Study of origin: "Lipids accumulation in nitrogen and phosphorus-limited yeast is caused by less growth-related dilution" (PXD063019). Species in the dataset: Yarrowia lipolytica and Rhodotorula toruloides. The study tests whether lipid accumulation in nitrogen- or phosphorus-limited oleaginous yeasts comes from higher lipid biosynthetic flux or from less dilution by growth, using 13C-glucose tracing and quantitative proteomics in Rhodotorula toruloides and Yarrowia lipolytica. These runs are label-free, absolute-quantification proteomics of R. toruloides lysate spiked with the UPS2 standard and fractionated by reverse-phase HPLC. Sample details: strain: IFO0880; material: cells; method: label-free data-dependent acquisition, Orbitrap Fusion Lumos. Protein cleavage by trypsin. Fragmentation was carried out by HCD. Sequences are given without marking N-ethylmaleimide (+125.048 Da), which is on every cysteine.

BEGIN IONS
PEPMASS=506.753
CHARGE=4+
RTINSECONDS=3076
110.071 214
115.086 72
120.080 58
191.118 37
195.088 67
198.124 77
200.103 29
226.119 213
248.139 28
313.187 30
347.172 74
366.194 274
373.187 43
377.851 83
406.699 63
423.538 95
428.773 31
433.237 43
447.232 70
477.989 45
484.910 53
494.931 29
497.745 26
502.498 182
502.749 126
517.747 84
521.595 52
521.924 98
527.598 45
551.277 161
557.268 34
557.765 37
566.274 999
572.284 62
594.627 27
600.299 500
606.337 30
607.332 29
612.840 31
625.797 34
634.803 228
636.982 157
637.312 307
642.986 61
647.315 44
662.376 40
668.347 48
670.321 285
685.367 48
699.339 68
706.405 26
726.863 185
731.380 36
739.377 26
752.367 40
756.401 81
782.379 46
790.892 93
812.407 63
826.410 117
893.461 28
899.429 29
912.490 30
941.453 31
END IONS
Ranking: {"PQFAQLAHPSTDSSERPR": "very strong"}
Modified residues: none
Chemical formula: C86H134N28O29
Monoisotopic mass: 2022.9872 Da
Matched intensity: 76%
Peptide ends: one end was not made by the enzyme
Order not fixed by the main ion series: S10-D12, S13-R18
Fragment ions:
731.380 → y6
366.194 → y6(2+)
517.747 → y9(2+)
566.274 → y10(2+)
377.851 → y10(3+)
634.803 → y11(2+)
423.538 → y11(3+)
670.321 → y12(2+)
726.863 → y13(2+)
484.910 → y13(3+)
790.892 → y14(2+)
527.598 → y14(3+)
826.410 → y15(2+)
551.277 → y15(3+)
600.299 → y16(3+)
642.986 → y17(3+)
226.119 → b2
373.187 → b3
572.284 → b5
685.367 → b6
756.401 → b7
893.461 → b8
447.232 → b8(2+)
647.315 → b12(2+)
557.268 → y10-H2O(2+)
557.765 → y10-NH3(2+)
625.797 → y11-H2O(2+)
782.379 → y14-NH3(2+)
739.377 → b7-NH3
198.124 → a2
502.498 → p-NH3(4+)
200.103 → int AQ
313.187 → int AQL
347.172 → int QFA
110.071 → immonium H
120.080 → immonium F
502.749 → p-NH3(4+) iso1